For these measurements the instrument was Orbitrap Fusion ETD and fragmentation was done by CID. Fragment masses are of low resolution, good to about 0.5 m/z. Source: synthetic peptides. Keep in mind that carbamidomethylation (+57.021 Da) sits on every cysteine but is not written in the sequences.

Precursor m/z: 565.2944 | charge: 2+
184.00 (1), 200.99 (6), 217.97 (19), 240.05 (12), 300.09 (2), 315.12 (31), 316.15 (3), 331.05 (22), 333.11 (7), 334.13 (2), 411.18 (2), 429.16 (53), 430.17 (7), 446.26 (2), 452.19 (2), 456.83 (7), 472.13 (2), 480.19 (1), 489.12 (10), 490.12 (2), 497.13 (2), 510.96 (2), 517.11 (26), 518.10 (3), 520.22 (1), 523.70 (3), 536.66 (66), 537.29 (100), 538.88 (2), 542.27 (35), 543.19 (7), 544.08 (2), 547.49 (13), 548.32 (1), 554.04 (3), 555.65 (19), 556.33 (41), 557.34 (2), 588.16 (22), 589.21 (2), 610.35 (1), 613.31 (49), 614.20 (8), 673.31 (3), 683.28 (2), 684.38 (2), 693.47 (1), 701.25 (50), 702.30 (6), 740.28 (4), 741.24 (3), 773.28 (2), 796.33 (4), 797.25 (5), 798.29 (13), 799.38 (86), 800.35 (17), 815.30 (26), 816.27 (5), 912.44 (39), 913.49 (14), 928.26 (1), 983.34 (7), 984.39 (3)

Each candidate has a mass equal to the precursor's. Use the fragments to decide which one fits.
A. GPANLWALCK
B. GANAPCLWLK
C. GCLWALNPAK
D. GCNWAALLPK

Choice C, GCLWALNPAK. Ion types: b and y; matched: 2 for A, 6 for B, 15 for C and 9 for D.

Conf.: very high, 99%
Assignments: y(3) = 315.12 | y(4) = 429.16 | y(5) = 542.27 | y(6) = 613.31 | y(7) = 799.38 | y(8) = 912.44 | y(8) 2+ = 456.83 | y(9) 2+ = 536.66 | b(3) = 331.05 | b(4) = 517.11 | b(5) = 588.16 | b(6) = 701.25 | b(7) = 815.30 | b(9) = 983.34 | y(4)-H2O = 411.18 | b(6)-H2O = 683.28 | b(7)-H2O = 797.25 | b(7)-NH3 = 798.29 | a(4) = 489.12 | a(6) = 673.31 | b(2) or y(2) = 217.97 | p-H2O 2+ = 556.33 | y(4) isotope = 430.17 | b(4) isotope = 518.10 | y(5) isotope = 543.19 | b(5) isotope = 589.21 | y(6) isotope = 614.20 | b(6) isotope = 702.30 | y(7) isotope = 800.35 | b(7) isotope = 816.27 | y(8) isotope = 913.49 | b(9) isotope = 984.39